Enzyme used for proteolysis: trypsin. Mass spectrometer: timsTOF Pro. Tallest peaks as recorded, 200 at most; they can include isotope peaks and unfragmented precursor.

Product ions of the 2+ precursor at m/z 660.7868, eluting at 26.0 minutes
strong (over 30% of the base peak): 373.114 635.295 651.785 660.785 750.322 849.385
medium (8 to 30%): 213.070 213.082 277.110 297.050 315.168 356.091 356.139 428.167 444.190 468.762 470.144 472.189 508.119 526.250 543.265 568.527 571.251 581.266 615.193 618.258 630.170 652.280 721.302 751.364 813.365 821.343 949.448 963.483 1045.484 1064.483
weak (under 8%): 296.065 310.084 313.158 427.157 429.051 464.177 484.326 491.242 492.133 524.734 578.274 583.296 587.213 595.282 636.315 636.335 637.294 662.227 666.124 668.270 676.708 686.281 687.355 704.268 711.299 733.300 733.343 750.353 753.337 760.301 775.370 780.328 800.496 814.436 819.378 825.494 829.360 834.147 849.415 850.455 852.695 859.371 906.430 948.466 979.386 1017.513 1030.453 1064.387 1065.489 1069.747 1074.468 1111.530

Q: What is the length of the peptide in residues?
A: The peptide has 12 residues.

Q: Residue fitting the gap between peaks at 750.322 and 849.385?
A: It works out to 99.063, which fits valine (V) (residue mass 99.068).

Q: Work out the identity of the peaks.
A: y(4) at 491.242, y(5) +S at 578.274, y(6) +G at 635.295, y(7) +D at 750.322, y(8) +V at 849.385, y(9) +V at 948.466, b(3) +C[Carbamidomethyl]PD at 373.114, b(4) +V at 472.189, b(5) +V at 571.251, b(6) +D at 686.281, y(6)-NH3 at 618.258, y(7)-NH3 at 733.300, y(10)-H2O at 1045.484, b(6)-H2O at 668.270, a(4) at 444.190, a(5) at 543.265, precursor-H2O^2 at 651.785, precursor^2 at 660.785, internal PDVVD at 526.250

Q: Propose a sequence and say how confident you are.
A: C[Carbamidomethyl]PDVVDGSC[Carbamidomethyl]VGR
How sure: secure, 99%

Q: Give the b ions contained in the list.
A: b3, b4, b5 and b6.

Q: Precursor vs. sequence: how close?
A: The calculated m/z comes out at 660.7872, for an error of -0.6 ppm.

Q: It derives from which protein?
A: Nidogen 1 (A0A8C7QNV7, Oncorhynchus mykiss), residues 1201 to 1212; number of other genes with the same peptide: 6.

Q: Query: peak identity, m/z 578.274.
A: Ion: y(5). m/z: 578.274. Corresponds to the last 5 residues (SCVGR), charge 1+.